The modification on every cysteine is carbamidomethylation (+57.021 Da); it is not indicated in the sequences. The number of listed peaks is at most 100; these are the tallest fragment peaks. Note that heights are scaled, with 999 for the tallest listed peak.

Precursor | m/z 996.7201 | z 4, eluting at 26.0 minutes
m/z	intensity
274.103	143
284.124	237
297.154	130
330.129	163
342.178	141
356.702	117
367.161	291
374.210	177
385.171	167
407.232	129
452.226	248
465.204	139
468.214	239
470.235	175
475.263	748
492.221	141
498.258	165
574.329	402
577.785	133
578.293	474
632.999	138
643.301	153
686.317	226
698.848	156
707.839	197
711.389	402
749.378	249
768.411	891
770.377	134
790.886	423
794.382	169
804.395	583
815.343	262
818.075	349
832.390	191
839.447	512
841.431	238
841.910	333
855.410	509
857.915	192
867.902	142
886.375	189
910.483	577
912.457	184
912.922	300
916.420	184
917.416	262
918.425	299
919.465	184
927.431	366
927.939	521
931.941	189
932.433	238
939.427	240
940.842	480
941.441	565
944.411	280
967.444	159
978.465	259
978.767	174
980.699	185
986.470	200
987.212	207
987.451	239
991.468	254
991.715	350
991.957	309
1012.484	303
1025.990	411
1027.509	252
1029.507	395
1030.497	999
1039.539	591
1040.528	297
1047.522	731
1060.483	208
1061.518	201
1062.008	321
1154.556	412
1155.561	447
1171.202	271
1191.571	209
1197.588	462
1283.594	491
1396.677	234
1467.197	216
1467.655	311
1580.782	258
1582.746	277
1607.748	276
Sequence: QAAAQPHTEIPEGTTAEEAGIGDT(+27.99)PSLEDEAAGHVTQAR (85%)
Chemical formula: C165H259N49O66 | Mass error: +2.4 ppm | Share of listed intensity explained: 53% | Protein: Isoform Tau-C of Microtubule-associated protein tau (MAPT, P10636-5) | Position in protein: 88-126 | Protein's organism: Homo sapiens | Precursor neutral mass: 3982.851 Da | Order not fixed by the main ion series: Q1-A4, P6-T8, E9-I10, P11-A16, A19-I21, P25-S26, Q37-R39
Fragment matches:
  284.124 int PEG
  297.154 int AQP
  330.129 int AEE
  342.178 b4
  374.210 y3
  385.171 int PEGT
  452.226 b5-H2O
  470.235 b5
  475.263 y4
  574.329 y5
  577.785 y11(2+)
  578.293 int PHTEI
  698.848 y13(2+)
  707.839 b14-NH3(2+)
  711.389 y6
  768.411 y7
  790.886 y15(2+)
  794.382 y23(3+)
  839.447 y8
  855.410 y16(2+)
  857.915 b17-H2O(2+)
  910.483 y9
  912.922 y17(2+)
  916.420 b9-H2O
  917.416 b9-NH3
  918.425 b9-NH3 iso1
  932.433 y18-H2O(2+)
  941.441 y18(2+)
  986.470 b20-H2O(2+)
  1029.507 b10-H2O
  1030.497 b10-NH3
  1039.539 y10
  1047.522 b10
  1060.483 y31(3+)
  1062.008 y21(2+)
  1154.556 y11
  1155.561 y11 iso1
  1283.594 y12
  1396.677 y13
  1580.782 y15

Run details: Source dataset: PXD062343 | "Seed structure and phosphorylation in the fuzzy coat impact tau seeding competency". The sample comes from Homo sapiens. Sample details: treatment: SAPK4 (MAPK13) kinase. For digestion, trypsin was used. Instrument: Orbitrap Exploris 480; fragmentation: HCD.